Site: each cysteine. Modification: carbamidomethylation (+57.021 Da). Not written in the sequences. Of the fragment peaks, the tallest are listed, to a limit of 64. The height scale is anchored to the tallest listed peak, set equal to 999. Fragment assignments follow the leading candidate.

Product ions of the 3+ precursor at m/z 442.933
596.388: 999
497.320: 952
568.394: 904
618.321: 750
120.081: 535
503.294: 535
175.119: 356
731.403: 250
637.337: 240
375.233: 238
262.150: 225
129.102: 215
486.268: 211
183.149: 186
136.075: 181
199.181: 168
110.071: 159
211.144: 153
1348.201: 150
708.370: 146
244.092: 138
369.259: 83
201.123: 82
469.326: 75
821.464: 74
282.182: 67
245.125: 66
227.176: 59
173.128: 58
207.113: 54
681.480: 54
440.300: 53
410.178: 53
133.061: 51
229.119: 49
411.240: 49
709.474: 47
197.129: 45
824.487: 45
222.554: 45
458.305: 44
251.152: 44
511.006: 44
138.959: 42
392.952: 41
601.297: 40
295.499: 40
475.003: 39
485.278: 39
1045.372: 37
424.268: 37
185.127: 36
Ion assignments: y1+ +R at 175.119, y2+ +S at 262.150, y3+ +L at 375.233, y4+ +Q at 503.294, y5+ +D at 618.321, y6+ +L at 731.403, b3+ +RLV at 369.259, b4+ +A at 440.300, b5+ +G at 497.320, b6+ +V at 596.388, b7+ +L at 709.474, b8+ +D at 824.487, y2-NH3+ at 245.125, y4-H2O+ at 485.278, y4-NH3+ at 486.268, y5-NH3+ at 601.297, a5+ at 469.326, a6+ at 568.394, a7+ at 681.480, internal LS-CO at 173.128, internal LS at 201.123, internal LD at 229.119, internal DQ at 244.092
Match: RLVAGVLDQLSR (prob. 0.99)
Intensity explained: 67%
Protein: S-methyl-5'-thioadenosine phosphorylase (BJF96_g2789, A0AA44WN69)
Residues: 249-260
Observed mass: 1325.777 Da
Residues whose order the peaks leave open: R1-V3

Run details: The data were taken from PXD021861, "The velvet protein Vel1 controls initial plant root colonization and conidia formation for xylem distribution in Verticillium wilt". The origin of the sample is Verticillium dahliae JR2. Sample conditions: strain: JR2; material: mycelium; medium: potato dextrose medium; time: 72 h growth; extract: GFP-Trap affinity pull-down. Protease for the digest: trypsin. Spectra were acquired on Q Exactive HF. Fragment peaks have been charge-reduced to 1+ wherever their charge could be determined.